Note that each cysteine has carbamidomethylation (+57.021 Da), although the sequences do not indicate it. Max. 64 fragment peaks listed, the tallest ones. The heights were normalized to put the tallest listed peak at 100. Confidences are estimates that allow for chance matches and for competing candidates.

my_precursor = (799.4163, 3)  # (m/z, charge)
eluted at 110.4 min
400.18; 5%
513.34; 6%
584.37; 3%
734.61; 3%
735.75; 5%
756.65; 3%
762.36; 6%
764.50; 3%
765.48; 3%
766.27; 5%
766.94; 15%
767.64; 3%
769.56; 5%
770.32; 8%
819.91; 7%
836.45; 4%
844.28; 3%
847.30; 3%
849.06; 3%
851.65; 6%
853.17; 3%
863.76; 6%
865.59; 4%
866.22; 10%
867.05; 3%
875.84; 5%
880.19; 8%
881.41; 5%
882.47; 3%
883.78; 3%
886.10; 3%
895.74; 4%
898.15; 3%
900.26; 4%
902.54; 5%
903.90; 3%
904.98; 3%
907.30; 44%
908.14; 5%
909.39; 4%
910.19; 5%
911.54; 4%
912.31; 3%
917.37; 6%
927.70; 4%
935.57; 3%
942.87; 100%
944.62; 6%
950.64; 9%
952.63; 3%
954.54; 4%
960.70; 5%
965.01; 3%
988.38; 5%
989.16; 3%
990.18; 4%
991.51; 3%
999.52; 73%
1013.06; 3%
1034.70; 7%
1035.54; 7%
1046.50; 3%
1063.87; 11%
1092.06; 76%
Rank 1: DVGGAIAPAAEVGKEVINEVENSK, probability 90%
Error: +1.7 ppm; Cleavages seen: 4 of 23; Protein: V-type proton ATPase subunit D (vma8, O59823); Measured neutral mass: 2395.227 Da; Stretches of unproven order: D1-V2, G3-A5, P8-K24
Labelled peaks:
- 400.18: b5+
- 513.34: b6+
- 584.37: b7+
- 907.30: y17++
- 942.87: y18++
- 999.52: y19++
- 1092.06: y22++

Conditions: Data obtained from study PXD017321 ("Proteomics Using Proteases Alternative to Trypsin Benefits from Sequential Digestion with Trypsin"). Organism: Schizosaccharomyces pombe OY26. Sample conditions: strain: oy26; material: whole cell lysate; extract: in-gel digest with AspN. The digesting enzyme was Asp-N. The mass spectrometer used was LTQ Orbitrap Elite, with CID as the fragmentation method. Fragments were measured at unit resolution, so match them within 0.5 m/z.